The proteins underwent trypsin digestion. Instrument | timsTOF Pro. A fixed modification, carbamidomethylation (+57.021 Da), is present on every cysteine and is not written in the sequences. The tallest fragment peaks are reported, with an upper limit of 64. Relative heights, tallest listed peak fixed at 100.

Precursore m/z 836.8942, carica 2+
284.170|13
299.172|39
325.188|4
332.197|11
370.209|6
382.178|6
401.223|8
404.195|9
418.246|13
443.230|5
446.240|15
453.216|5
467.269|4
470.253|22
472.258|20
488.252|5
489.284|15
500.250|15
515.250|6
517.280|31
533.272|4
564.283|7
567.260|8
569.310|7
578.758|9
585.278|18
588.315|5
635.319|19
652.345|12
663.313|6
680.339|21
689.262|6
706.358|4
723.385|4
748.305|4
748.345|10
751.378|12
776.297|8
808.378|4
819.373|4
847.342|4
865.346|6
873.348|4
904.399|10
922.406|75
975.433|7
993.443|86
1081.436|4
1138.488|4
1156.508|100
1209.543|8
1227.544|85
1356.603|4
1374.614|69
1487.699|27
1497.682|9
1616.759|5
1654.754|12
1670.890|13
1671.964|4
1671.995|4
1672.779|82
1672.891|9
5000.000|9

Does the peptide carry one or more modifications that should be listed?
No reportable modification.

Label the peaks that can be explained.
y2 +HK 284.170, y3 +W 470.253, y4 +D 585.278, y5 +Y 748.345, y7 +SS 922.406, y8 +A 993.443, y9 +Y 1156.508, y9²⁺ 578.758, y10 +A 1227.544, y11 +F 1374.614, y12 +L 1487.699, y13²⁺ +Q 808.378, b3 +GQL 299.172, b4 +F 446.240, b5 +A 517.280, b6 +Y 680.339, b7 +A 751.378, y7-H2O 904.399, y8-H2O 975.433, y9-H2O 1138.488, y10-H2O 1209.543, y11-H2O 1356.603, b5-NH3 500.250, b6-NH3 663.313, a4 418.246, a5 489.284, a6 652.345, a7 723.385, precursor 1672.779, int(LFA) 332.197, int(FAY) 382.178, int(FAYA) 453.216

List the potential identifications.
#1 GQLFAYASSYDWHK 99%

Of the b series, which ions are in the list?
b3, b4, b5, b6 and b7.

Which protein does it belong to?
mRNA export factor (EDS130_LOCUS15356, A0A814HHX8, Adineta ricciae), residues 606 to 619; it is shared, with other genes numbering 15.

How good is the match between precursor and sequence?
A theoretical m/z of 836.8914 puts the error at +3.4 ppm.

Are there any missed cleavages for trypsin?
None.